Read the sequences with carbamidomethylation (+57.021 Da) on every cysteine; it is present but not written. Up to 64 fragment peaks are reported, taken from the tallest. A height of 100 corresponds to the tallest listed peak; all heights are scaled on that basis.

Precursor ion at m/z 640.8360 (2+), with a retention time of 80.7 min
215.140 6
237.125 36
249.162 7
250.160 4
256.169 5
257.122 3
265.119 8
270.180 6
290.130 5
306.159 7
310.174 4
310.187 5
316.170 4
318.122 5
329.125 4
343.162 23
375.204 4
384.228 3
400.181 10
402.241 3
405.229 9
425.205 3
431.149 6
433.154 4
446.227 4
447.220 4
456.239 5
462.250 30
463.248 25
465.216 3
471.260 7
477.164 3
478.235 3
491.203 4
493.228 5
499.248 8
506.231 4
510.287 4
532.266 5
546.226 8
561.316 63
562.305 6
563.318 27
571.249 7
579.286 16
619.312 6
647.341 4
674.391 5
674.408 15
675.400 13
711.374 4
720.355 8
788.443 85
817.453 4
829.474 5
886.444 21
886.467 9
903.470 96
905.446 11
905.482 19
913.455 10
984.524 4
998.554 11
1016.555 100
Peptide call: TYIDNLVGVMR
Probability: 99%
Mods: none
Chemical formula: C56H93N15O17S
Monoisotopic mass: 1279.6595 Da
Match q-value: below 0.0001
Organism: Schizosaccharomyces pombe
Observed mass: 1279.657 Da
Residues whose order the peaks leave open: T1-Y2, N5-L6, M10-R11
Labelled peaks:
237.125,a2
265.119,b2
270.180,internal-LVG
306.159,y2
343.162,internal-IDN
405.229,y3
462.250,y4
493.228,b4
561.316,y5
720.355,b6
788.443,y7
886.444,y8-NH3
903.470,y8
1016.555,y9

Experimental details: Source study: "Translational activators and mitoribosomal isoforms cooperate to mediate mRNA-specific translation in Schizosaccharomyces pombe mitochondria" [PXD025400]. Source organism: Schizosaccharomyces pombe 927. Conditions of this sample: material: mitochondria; extract: anti-cMyc immunoprecipitate. The sample was digested using trypsin. Acquisition was done on timsTOF Pro.